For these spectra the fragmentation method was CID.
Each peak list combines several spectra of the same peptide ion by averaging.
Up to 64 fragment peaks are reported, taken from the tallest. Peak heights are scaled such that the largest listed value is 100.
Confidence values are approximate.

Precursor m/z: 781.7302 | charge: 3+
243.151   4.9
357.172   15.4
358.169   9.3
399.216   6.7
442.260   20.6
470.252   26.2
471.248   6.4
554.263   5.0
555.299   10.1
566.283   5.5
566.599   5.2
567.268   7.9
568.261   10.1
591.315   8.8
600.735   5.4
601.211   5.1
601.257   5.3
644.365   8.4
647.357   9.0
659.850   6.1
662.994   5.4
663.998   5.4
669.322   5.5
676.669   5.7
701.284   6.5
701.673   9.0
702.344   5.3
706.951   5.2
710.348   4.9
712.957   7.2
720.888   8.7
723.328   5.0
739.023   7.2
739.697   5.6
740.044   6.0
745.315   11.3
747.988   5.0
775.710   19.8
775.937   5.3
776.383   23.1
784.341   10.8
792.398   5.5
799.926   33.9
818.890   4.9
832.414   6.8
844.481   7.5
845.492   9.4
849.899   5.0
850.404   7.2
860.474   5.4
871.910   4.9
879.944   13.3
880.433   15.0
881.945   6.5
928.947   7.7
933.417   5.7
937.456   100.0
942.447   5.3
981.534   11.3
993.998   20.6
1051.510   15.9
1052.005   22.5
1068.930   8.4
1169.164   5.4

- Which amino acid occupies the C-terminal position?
  Lysine, K.

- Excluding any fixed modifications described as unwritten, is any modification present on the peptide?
  Yes (deamidation on N6 and carbamidomethylation on C7).

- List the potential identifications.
  #1 AGLDLN[Deamidated]C[Carbamidomethyl]GTFLAQHTVAAVQAGK 99%

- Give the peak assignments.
  b4: 357.172
int GLDL: 399.216
a5: 442.260
b5: 470.252
b5 M+1: 471.248
y11^2: 555.299
b6-H2O: 567.268
b6-NH3: 568.261
y7: 644.365
y13^2: 647.357
y14^2: 720.888
b7: 745.315
parent-H2O^3: 775.710
y16^2: 799.926
y9: 844.481
b16^2: 850.404
y17^2: 879.944
y17^2 M+1: 880.433
y18-NH3^2: 928.947
y18^2: 937.456
y10: 981.534
y19^2: 993.998
y20^2: 1051.510
y20^2 M+1: 1052.005

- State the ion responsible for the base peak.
  What appears at m/z 937.456 is y18^2, namely the last 18 residues (NCGTFLAQHTVAAVQAGK), charge 2+.